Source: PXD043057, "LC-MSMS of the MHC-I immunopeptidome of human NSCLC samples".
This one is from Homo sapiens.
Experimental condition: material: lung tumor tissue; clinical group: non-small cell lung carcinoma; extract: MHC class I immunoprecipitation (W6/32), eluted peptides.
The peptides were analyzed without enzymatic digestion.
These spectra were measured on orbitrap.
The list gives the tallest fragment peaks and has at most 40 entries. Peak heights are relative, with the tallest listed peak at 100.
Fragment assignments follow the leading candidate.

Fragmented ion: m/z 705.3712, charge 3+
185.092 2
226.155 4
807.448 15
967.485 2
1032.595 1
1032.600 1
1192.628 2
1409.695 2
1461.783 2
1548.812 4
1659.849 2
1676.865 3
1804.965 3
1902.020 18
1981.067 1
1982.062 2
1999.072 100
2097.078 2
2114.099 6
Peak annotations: 807.45 = y7; 1032.60 = y9 +PK; 1461.78 = y14; 1548.81 = y15 +S; 1676.87 = y16 +Q; 1804.97 = y17 +K; 1902.02 = y18 +P; 1999.07 = y19 +P; 1659.85 = y16-NH3; 1981.07 = y19-H2O; 1982.06 = y19-NH3; 185.09 = a2; 2114.10 = p; 226.16 = int PK
Candidate sequences: {"DPPKQSPGSTSPKPPHTLSR": "fairly high"}
PTMs: none | Chemical formula: C91H148N28O30 | Precursor mass error: +0.1 ppm | Backbone bonds with an ion: 8 of 19 | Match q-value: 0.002 | Protein match: Ribosomal RNA-processing protein 8 (RRP8, O43159) | Position in protein: 166-185 | Residues the ladder does not order: P7-S11, P12-K13, P14-R20